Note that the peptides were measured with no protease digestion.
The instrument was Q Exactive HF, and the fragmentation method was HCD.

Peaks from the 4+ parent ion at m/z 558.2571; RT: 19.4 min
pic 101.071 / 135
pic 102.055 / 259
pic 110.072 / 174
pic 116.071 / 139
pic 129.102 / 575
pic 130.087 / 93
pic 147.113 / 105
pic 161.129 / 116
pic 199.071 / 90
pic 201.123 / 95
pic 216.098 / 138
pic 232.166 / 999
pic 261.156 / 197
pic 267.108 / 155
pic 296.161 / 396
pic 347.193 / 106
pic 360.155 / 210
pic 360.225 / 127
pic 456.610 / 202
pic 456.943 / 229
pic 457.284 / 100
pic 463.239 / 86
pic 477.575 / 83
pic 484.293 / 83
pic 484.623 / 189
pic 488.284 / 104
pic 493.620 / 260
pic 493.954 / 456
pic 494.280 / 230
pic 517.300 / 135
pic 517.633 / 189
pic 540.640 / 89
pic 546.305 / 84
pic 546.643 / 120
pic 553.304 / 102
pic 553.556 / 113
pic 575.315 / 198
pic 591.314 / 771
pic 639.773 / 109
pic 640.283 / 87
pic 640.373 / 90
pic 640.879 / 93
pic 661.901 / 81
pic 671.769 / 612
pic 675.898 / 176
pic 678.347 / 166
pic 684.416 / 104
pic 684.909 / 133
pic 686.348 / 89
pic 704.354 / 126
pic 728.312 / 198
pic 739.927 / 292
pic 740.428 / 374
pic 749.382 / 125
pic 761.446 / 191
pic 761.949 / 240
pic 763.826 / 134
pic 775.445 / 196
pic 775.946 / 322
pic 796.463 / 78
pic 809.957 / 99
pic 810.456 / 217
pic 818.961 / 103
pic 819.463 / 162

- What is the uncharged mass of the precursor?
  Neutral mass = 4 × (m/z − 1.00728) = 2228.999 Da.

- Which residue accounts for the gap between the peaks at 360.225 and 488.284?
  The gap amounts to 128.059; the matching residue is glutamine (Q) at residue mass 128.059.

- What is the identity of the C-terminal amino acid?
  Lysine, written K.

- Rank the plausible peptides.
  HEM(+15.99)EEAQERADIAESQVNK (0.99)

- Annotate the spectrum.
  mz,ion
101.07,immonium Q
102.06,immonium E
110.07,immonium H
129.10,y1-H2O
130.09,y1-NH3
147.11,y1
261.16,y2
267.11,b2
360.23,y3
488.28,y4
575.32,y5
671.77,b11++
686.35,y6-H2O
704.35,y6
728.31,b12++
763.83,b13++

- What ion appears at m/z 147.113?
  The ion at m/z 147.113 is y1, corresponding to the last residue (K), charge 1+.